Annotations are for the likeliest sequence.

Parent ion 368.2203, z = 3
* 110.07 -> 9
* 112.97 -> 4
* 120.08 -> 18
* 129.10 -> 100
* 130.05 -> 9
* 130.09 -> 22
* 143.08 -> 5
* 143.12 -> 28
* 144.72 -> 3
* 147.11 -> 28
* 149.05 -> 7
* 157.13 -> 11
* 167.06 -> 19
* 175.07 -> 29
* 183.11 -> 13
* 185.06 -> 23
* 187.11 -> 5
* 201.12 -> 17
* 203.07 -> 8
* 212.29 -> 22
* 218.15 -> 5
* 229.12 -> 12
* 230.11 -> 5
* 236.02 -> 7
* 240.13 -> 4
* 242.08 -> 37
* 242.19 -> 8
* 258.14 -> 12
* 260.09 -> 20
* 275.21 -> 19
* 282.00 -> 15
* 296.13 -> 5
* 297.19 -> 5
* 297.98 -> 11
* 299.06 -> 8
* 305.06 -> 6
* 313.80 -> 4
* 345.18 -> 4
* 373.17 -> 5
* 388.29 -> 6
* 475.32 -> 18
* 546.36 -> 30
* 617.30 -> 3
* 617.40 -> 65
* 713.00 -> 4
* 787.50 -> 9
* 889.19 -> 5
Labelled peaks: 147.11 y1 | 275.21 y2 | 388.29 y3 | 475.32 y4 | 546.36 y5 | 617.40 y6 | 787.50 y8 | 229.12 b2 | 373.17 b4 | 129.10 y1-H2O | 130.09 y1-NH3 | 201.12 a2 | 345.18 a4 | 230.11 int. AAS | 240.13 int. SGL-H2O | 242.08 int. DSG-H2O | 258.14 int. SGL | 260.09 int. DSG
Ranked matches:
- IDSGLAASLKK (almost certain)
Molecular formula: C48H87N13O16 | Monoisotopic mass: 1101.6394 Da | Bond coverage: 9 of 10 | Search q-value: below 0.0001 | Protein's organism: Bacillus subtilis | Observed mass: 1101.639 Da

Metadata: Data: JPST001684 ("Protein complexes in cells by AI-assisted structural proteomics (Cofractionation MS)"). The sample under study is from Bacillus subtilis subsp. subtilis str. 168. Sample conditions: strain: 168. The peptides come from proteins digested with trypsin. MS instrument: Q Exactive.